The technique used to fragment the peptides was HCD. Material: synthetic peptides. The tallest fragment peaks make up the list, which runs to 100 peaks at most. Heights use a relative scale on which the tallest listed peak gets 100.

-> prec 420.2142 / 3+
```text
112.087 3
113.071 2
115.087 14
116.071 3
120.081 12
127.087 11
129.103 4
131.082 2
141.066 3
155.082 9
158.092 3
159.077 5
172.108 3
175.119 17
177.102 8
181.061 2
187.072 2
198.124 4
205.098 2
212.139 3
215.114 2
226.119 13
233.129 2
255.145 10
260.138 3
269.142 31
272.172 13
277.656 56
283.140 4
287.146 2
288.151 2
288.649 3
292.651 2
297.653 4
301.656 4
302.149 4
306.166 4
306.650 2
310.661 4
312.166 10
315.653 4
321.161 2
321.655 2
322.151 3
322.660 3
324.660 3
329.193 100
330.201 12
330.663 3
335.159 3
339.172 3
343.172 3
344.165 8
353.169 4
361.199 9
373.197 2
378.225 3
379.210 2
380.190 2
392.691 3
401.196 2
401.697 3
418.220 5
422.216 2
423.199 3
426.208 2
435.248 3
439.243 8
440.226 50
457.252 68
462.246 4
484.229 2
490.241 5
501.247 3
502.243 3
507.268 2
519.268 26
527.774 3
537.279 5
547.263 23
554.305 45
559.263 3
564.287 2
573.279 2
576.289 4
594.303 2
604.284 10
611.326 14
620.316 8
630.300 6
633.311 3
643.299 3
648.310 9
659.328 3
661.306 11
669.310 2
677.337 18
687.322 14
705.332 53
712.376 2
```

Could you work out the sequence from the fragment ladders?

The precursor ion at m/z 420.2142 carries charge 3+, so its neutral mass is 1257.621 Da.

y series, C-terminal residue first, counted from water plus a proton (19.018):
y1 175.119: +156.101 = R
y2 272.172: +97.053 = P
y3 329.193: +57.021 = G
y4 457.252: +128.059 = Q
y5 554.305: +97.053 = P
y6 611.326: +57.021 = G
y7 712.376: +101.050 = T
The gap from the last y ion to the whole peptide (MH+) is 546.25, which corresponds to residues left unassigned

b series, reading in from the N-terminus, initial value a proton (1.007):
b2 205.098: +204.091 = maybe F + G; order not shown
b3 361.199: +156.101 = R
b4 418.220: +57.021 = G
b5 547.263: +129.043 = E
b6 648.310: +101.047 = T
b7 705.332: +57.022 = G

The steps fix (204.091 Da)RGETGPQGPR, where a mass stands for residues that they leave open.

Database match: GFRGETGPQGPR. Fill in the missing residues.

Gap 204.091 -> GF (204.090)
Its calculated mass is 1257.621 Da, and the precursor gives 1257.621.

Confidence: near certain, 99%
Explained peaks: immonium R-NH3 = 112.087, immonium F = 120.081, internal GP-CO = 127.087, internal TG-CO = 131.082, internal TG-H2O = 141.066, internal GP = 155.082, y1-NH3 = 158.092, internal TG = 159.077, y1 = 175.119, a2 = 177.102, internal GE = 187.072, internal PQ-CO = 198.124, b2 = 205.098, internal PQ = 226.119, y2-NH3 = 255.145, y5-NH3^2 = 269.142, y2 = 272.172, y5^2 = 277.656, internal GPQ = 283.140, y6-NH3^2 = 297.653, y6^2 = 306.166, y3-NH3 = 312.166, b6-H2O^2 = 315.653, b6^2 = 324.660, y3 = 329.193, internal RGE = 343.172, b7^2 = 353.169, b3 = 361.199, internal PQGP = 380.190, b8-H2O^2 = 392.691, b4-NH3 = 401.196, b8^2 = 401.697, b4 = 418.220, y4-H2O = 439.243, y4-NH3 = 440.226, y4 = 457.252, internal FRGE = 490.241, a5 = 519.268, y10^2 = 527.774, y5-NH3 = 537.279, b5 = 547.263, y5 = 554.305, y6-NH3 = 594.303, y6 = 611.326, a6 = 620.316, b6-H2O = 630.300, b6 = 648.310, a7 = 677.337, b7-H2O = 687.322, b7 = 705.332, y7 = 712.376